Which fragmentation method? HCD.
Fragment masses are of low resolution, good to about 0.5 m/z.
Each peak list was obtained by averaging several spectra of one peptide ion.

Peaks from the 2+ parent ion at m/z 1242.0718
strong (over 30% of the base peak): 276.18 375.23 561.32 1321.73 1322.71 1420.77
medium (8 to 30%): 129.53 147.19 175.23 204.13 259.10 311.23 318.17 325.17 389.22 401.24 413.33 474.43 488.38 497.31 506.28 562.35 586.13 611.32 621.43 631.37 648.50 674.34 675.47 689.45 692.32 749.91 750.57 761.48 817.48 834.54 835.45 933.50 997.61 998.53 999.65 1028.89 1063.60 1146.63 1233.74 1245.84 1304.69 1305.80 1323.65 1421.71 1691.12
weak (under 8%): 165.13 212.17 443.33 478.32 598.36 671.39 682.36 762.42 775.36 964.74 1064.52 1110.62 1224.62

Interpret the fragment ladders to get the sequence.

The neutral mass of the precursor (m/z 1242.0718, 2+) is 2482.129 Da.

Beginning at water plus a proton (19.018), read the y ions from the C-terminus:
y1 147.19: +128.17 = K/Q
y2 204.13: +56.94 = G
y3 318.17: +114.04 = N
y4 389.22: +71.05 = A
y6 561.32: +172.10 = tentatively A + T, or D + G, order unknown
y8 834.54: +273.22 = tentatively S + W, order unknown
y9 997.61: +163.07 = Y
y10 1110.62: +113.01 = L/I
y11 1224.62: +114.00 = N
y12 1321.73: +97.11 = P
y13 1420.77: +99.04 = V
y(n) 1691.12: +270.35 = tentatively N + R, order unknown
Going from the last y ion to the whole peptide (MH+): 792.02 = a gap, not read here

b fragments, read from the N-terminus, starting with one proton (1.007):
b2 276.18: +275.17 = tentatively F + K/Q, or K/Q + M(+15.99), order unknown
b3 375.23: +99.05 = V
b4 506.28: +131.05 = M
b5 621.43: +115.15 = D
b6 692.32: +70.89 = A
b(n) 964.74: +272.42 = a gap, not read here
b(n) 1063.60: +98.86 = V

b 692.32 plus y 1691.12 differs from the neutral mass plus two protons by 100.70 = T
b 964.74 plus y 1691.12 differs from the neutral mass plus two protons by 171.72 = tentatively A + T, or D + G, order unknown

Reading, N- to C-terminus: {275.17}VMDAT{171.72}VVPNLY{273.22}{172.10}ANG(K/Q) (unresolved stretches are given as masses). Mass does not tell L from I, so L stands for either.

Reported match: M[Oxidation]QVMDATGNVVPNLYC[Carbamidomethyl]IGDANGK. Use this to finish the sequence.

275.17: M[Oxidation]Q, 275.094 by calculation
171.72: GN, 171.064 by calculation
273.22: C[Carbamidomethyl]I, 273.115 by calculation
172.10: GD, 172.048 by calculation
Whole peptide: calculated 2482.129 Da, measured 2482.129.

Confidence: 0.99
Fragment annotation:
y12	1321.73
y12 iso1	1322.71
b3	375.23
y6	561.32
b2	276.18
y13	1420.77
y8	834.54
b10	1063.60
y8 iso1	835.45
y9	997.61
b5	621.43
y7 or b6-H2O	674.34
y4	389.22
y13 iso1	1421.71
y2	204.13
y12-NH3 iso1	1305.80
y12-NH3	1304.69
b4-H2O	488.38
y6 iso1	562.35
b4	506.28
b6	692.32
y9 iso1	998.53
y16	1691.12
y15(2+) or y8-NH3	817.48
y3	318.17
b2-NH3	259.10
y1	147.19
b10 iso1	1064.52
y11	1224.62
a4	478.32
b7-H2O	775.36
b9	964.74
y10	1110.62